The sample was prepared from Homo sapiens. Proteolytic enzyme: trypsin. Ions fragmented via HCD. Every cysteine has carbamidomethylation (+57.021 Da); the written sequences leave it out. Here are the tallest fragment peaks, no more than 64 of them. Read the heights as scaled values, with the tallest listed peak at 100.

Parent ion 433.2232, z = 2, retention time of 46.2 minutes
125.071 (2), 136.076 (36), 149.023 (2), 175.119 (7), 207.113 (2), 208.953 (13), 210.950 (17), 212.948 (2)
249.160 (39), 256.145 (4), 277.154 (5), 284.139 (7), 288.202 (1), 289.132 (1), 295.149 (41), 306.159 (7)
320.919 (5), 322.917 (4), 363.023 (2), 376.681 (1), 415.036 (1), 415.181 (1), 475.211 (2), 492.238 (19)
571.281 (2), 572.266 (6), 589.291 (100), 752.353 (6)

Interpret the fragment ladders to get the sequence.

Neutral precursor mass: 864.432 Da, from m/z 433.2232 at charge 2+.

Stepping through the y ions from the C-terminus, beginning from water plus a proton (19.018):
y1 175.119: +156.101 = R
y2 306.159: +131.040 = M
y3 492.238: +186.079 = W
y4 589.291: +97.053 = P
y5 752.353: +163.062 = Y
Difference between MH+ and the last y ion: 113.09 = L/I

It matches IYPWMR, which is 864.432 Da by calculation. Telling L from I takes more than these masses.

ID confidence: very high
Peak identities:
- 589.291: y4
- 295.149: y4(2+)
- 249.160: a2
- 136.076: Imm-Y
- 492.238: y3
- 306.159: y2
- 175.119: y1
- 284.139: int(PW)
- 752.353: y5
- 572.266: y4-NH3
- 277.154: b2
- 256.145: int(PW-CO)
- 475.211: y3-NH3
- 571.281: y4-H2O
- 289.132: y2-NH3
- 376.681: y5(2+)
- 415.181: int(PWM)